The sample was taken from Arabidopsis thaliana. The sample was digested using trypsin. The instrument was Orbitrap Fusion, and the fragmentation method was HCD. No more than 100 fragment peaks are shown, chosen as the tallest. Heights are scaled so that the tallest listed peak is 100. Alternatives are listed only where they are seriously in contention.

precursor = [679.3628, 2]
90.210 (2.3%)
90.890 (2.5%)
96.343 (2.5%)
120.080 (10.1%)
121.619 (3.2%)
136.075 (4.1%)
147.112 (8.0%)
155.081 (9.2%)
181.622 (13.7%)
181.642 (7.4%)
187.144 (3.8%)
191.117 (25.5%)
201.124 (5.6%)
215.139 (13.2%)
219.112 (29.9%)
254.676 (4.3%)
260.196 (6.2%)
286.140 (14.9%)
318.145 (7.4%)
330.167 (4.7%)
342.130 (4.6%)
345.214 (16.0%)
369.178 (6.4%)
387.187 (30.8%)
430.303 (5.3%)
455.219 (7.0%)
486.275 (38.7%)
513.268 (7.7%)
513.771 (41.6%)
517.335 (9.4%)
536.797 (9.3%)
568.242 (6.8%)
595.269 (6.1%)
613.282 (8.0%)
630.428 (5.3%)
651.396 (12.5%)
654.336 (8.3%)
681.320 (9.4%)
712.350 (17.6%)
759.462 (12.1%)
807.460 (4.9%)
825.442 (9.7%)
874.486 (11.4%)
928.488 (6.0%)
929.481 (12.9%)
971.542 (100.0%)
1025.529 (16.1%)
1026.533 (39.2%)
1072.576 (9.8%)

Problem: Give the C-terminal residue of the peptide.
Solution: Lysine, i.e. K.

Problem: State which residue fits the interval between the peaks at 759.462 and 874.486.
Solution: Here the gap is 115.024, a match for aspartate (D) with its residue mass of 115.027.

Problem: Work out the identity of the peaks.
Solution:
y1 147.112
y2 260.196
y4 430.303
y5 517.335
y7 759.462
y8 874.486
y9 971.542
y9^2 486.275
y10 1072.576
y10^2 536.797
b3 286.140
b4 387.187
b4-18 369.178
internal IT-28 187.144
internal LS 201.124
internal IT 215.139
internal DIT 330.167
internal PDE 342.130
internal PDELSA 613.282

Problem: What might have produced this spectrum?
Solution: GDITPDELSAVIK
Reliability: 0.99

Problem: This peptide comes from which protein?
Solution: Uncharacterized protein (At2g21385, A0A654EUS8), residues 278 to 290 (shared; other genes: 1).

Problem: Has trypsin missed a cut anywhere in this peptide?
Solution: Count: 0.

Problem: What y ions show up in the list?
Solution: y1, y2, y4, y5, y7, y8, y9 and y10.